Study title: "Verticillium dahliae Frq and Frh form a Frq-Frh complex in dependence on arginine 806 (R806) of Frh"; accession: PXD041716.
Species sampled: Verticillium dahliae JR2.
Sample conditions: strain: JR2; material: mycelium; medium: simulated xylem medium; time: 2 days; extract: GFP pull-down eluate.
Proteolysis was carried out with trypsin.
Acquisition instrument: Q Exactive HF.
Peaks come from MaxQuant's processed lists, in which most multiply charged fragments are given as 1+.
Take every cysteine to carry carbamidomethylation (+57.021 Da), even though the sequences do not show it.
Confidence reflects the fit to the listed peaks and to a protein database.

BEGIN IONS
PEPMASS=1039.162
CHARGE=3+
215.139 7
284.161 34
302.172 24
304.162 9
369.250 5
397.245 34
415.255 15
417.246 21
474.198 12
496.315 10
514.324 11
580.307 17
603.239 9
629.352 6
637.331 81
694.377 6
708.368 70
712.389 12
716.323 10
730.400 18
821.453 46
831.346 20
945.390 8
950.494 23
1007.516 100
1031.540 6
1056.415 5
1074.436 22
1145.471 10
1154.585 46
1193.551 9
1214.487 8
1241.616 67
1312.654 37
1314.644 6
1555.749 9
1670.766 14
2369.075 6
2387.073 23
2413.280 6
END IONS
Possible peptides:
1. SLTIVDTPGFGDEIDNEASFGEIAGYLER (99%)
PTMs: none; Elemental formula: C137H207N33O50; Calculated monoisotopic mass: 3114.4670 Da; Intensity explained: 85%; Bond coverage: 19 of 28; Species: Verticillium dahliae
Labelled peaks:
304.162 y2
417.246 y3
580.307 y4
637.331 y5
708.368 y6
821.453 y7
950.494 y8
1007.516 y9
1154.585 y10
1241.616 y11
1312.654 y12
1555.749 y14
1670.766 y15
1193.551 y22++
302.172 b3
415.255 b4
514.324 b5
629.352 b6
730.400 b7
1031.540 b10
2369.075 y22-NH3
284.161 b3-H2O
397.245 b4-H2O
496.315 b5-H2O
712.389 b7-H2O
215.139 int LT
474.198 int PGFGD
603.239 int PGFGDE